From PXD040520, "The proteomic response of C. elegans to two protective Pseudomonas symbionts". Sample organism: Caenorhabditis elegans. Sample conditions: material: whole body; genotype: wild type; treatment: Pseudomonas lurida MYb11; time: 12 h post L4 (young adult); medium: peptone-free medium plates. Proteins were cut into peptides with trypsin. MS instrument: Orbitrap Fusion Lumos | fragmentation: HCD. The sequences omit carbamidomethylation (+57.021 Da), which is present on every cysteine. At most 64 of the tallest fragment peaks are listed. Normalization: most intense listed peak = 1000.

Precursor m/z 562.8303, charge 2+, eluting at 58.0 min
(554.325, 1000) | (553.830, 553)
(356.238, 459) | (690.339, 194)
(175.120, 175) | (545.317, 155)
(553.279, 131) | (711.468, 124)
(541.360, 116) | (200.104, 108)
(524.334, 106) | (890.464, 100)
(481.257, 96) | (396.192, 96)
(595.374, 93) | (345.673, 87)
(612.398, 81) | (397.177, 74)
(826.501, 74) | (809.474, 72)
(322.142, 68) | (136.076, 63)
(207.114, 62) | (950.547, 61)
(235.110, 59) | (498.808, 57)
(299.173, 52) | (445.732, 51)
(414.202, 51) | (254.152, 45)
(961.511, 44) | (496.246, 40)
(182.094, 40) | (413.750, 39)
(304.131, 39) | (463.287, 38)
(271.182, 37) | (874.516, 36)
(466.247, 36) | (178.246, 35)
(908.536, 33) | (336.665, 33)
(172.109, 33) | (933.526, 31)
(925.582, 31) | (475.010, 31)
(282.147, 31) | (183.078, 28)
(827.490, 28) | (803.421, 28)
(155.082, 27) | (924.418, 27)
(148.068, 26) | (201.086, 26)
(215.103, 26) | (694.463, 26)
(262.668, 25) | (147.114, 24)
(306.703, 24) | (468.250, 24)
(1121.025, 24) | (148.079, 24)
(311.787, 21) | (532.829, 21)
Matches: {"QAVDVAPLRR": "99%"}
Mods: none
Calculated monoisotopic mass: 1123.6462 Da
Bonds covered: 7 of 9
Residues the ladder does not order: P7-R9
Fragment assignments: 175.120 [y1], 541.360 [y4], 612.398 [y5], 306.703 [y5++], 711.468 [y6], 356.238 [y6++], 826.501 [y7], 413.750 [y7++], 463.287 [y8++], 498.808 [y9++], 200.104 [b2], 299.173 [b3], 414.202 [b4], 950.547 [b9], 524.334 [y4-NH3], 595.374 [y5-NH3], 809.474 [y7-NH3], 908.536 [y8-NH3], 182.094 [b2-H2O], 183.078 [b2-NH3], 282.147 [b3-NH3], 396.192 [b4-H2O], 397.177 [b4-NH3], 496.246 [b5-NH3], 933.526 [b9-NH3], 172.109 [a2], 271.182 [a3], 553.830 [precursor-H2O++], 554.325 [precursor-NH3++], 215.103 [int. VD]